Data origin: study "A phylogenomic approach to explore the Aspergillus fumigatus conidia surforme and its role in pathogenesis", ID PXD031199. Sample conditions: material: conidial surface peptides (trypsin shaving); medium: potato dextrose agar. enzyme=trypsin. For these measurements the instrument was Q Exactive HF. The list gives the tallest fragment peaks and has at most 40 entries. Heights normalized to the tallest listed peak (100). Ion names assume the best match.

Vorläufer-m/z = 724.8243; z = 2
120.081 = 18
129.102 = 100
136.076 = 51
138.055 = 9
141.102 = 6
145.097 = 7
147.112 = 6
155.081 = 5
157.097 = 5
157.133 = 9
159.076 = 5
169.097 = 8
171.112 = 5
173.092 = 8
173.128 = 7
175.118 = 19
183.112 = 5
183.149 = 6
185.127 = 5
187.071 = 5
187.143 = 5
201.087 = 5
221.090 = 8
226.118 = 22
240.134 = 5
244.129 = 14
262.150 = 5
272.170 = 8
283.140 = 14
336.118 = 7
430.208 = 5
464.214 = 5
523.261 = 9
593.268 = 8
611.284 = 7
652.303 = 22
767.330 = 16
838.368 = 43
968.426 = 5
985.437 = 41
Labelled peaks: 175.118: y1 +R; 262.150: y2 +S; 523.261: y4 +NF; 652.303: y5 +E; 767.330: y6 +D; 838.368: y7 +A; 985.437: y8 +F; 221.090: b2 +YG; 336.118: b3 +D; 464.214: b4 +K; 611.284: b5 +F; 593.268: b5-H2O; 159.076: internal AD-CO; 187.071: internal AD; 244.129: internal DK; 120.081: imm F; 136.076: imm Y
Putative peptide: YGDKFADENFSR, almost certain
Modified residues: none
Theoretical neutral mass: 1447.6368 Da
Matched intensity: 52%
Backbone bonds with an ion: 9 of 11
Order not shown by the fragments: Y1-G2, N9-F10